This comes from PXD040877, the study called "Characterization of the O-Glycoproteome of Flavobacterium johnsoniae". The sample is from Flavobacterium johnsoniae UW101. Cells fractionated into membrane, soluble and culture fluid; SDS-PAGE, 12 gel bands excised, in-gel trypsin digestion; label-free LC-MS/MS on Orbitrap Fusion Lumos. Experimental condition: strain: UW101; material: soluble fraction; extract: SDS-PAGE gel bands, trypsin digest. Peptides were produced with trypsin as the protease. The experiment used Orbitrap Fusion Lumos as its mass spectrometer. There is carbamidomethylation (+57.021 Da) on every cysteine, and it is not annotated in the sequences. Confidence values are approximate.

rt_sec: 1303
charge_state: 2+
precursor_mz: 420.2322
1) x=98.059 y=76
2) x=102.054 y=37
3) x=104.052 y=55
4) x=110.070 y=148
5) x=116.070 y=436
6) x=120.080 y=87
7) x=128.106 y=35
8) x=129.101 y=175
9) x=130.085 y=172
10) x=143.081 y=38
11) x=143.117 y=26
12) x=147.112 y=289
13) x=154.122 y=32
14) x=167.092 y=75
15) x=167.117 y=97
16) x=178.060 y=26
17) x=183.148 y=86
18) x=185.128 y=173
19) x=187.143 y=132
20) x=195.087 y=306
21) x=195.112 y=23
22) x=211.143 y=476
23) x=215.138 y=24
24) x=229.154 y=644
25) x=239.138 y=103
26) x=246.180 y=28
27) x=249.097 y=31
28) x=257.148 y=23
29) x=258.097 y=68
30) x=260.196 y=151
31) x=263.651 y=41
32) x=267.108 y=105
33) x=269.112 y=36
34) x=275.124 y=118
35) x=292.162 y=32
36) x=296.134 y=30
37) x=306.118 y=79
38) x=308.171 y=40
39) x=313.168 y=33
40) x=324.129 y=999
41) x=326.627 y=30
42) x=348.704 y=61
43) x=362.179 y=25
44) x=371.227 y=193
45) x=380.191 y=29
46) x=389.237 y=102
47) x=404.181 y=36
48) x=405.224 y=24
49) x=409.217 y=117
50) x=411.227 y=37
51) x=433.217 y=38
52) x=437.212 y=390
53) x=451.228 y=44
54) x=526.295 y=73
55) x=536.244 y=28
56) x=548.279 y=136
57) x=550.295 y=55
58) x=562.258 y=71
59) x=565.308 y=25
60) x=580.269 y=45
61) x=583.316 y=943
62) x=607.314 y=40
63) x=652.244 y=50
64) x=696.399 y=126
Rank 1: [+42.0106]-TIGHEIK
Conf.: 90%
Competing matches: n/a
Modifications: acetylation on the N-terminus
Mass error: -6.0 ppm
Share of listed intensity explained: 73%
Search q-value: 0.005
Protein: Glutamate dehydrogenase (Fjoh_0708, A5FM33)
Position in protein: 223-229
Organism: Flavobacterium johnsoniae
What each peak is: {"Imm-E": 102.054, "Imm-H": 110.070, "a1": 116.070, "y1-H2O": 129.101, "y1-NH3": 130.085, "y1": 147.112, "GH-CO internal": 167.092, "GH internal": 195.087, "a2": 229.154, "b2-H2O": 239.138, "HE-H2O internal": 249.097, "b2": 257.148, "y2": 260.196, "y4++": 263.651, "HE internal": 267.108, "y5++": 292.162, "GHE-H2O internal": 306.118, "IGH internal": 308.171, "GHE internal": 324.129, "y6++": 348.704, "HEI-H2O internal": 362.179, "y3-H2O": 371.227, "HEI internal": 380.191, "y3": 389.237, "p-H2O++": 411.227, "b4-H2O": 433.217, "IGHE internal": 437.212, "b4": 451.228, "y4": 526.295, "b5-H2O": 562.258, "y5-H2O": 565.308, "b5": 580.269, "y5": 583.316, "y6": 696.399}